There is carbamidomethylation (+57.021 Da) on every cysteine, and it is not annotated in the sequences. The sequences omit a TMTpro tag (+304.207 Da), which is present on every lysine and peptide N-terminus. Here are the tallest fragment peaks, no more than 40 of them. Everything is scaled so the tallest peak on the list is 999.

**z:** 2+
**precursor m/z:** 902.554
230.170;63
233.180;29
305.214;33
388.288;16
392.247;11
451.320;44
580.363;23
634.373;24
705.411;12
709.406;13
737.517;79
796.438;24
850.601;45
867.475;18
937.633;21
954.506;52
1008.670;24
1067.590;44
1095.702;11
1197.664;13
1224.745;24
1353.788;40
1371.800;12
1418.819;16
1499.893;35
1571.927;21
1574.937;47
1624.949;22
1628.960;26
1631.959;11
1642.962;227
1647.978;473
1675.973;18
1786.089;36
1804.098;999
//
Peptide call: KISASEEK
Match confidence: 99%
Other candidates: none found
PTMs: only the fixed ones
Chemical formula: C61[13C]21H141N13[15N]6O24
Matched intensity: 57%
Backbone bonds with an ion: 7 of 7
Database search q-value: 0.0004
Source protein: Titin (TTN, A0A9F5I8Y1)
Position in protein: 31829-31836
Precursor neutral mass: 1803.093 Da
Peak labels:
m/z 305.214: tag ion
m/z 451.320: y(1)
m/z 580.363: y(2)
m/z 709.406: y(3)
m/z 737.517: b(1)
m/z 796.438: y(4)
m/z 850.601: b(2)
m/z 867.475: y(5)
m/z 937.633: b(3)
m/z 954.506: y(6)
m/z 1008.670: b(4)
m/z 1067.590: y(7)
m/z 1095.702: b(5)
m/z 1224.745: b(6)
m/z 1353.788: b(7)
m/z 1804.098: parent

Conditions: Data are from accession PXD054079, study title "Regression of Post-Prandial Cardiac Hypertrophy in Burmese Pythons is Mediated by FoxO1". Source species: Python bivittatus. Digestion enzyme: trypsin. The peptides were measured on Q Exactive HF-X. Fragment m/z values are singly charged equivalents where a charge could be assigned, and as recorded otherwise.